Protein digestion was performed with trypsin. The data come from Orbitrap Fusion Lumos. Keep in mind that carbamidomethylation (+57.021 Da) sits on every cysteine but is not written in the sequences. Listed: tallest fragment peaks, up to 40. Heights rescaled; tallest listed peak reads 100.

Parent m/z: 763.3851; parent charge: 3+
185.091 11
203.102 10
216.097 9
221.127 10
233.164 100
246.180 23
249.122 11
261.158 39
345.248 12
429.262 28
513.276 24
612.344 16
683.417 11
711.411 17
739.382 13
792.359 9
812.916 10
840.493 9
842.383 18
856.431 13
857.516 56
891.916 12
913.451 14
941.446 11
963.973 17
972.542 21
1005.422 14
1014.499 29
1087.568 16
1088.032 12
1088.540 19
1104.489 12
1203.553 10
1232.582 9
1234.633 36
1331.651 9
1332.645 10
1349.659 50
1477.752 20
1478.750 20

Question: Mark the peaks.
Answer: 246.180 y2; 345.248 y3; 857.516 y7; 429.262 y7^2; 972.542 y8; 1087.568 y9; 1234.633 y10; 1349.659 y11; 1477.752 y12; 739.382 y12^2; 812.916 y13^2; 856.431 y14^2; 913.451 y15^2; 963.973 y16^2; 1014.499 y17^2; 1088.032 y18^2; 261.158 b2; 840.493 y7-NH3; 1331.651 y11-H2O; 1332.645 y11-NH3; 233.164 a2; 185.091 int(TT-H2O); 203.102 int(TT); 216.097 int(TN); 221.127 int(FT-CO); 249.122 int(FT); 513.276 int(QRVE); 1088.540 y18^2 13C; 1478.750 y12 13C

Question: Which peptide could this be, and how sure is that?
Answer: IFTTNSFKDFDDQRVEVVK
Confidence: firm, 99%

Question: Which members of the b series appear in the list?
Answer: b2.

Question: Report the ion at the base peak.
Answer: m/z 233.164, ion a2, the first 2 residues (IF), charge 1+, minus CO.

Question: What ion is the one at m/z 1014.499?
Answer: Identity of m/z 1014.499: y17^2 - the last 17 residues (TTNSFKDFDDQRVEVVK), charge 2+.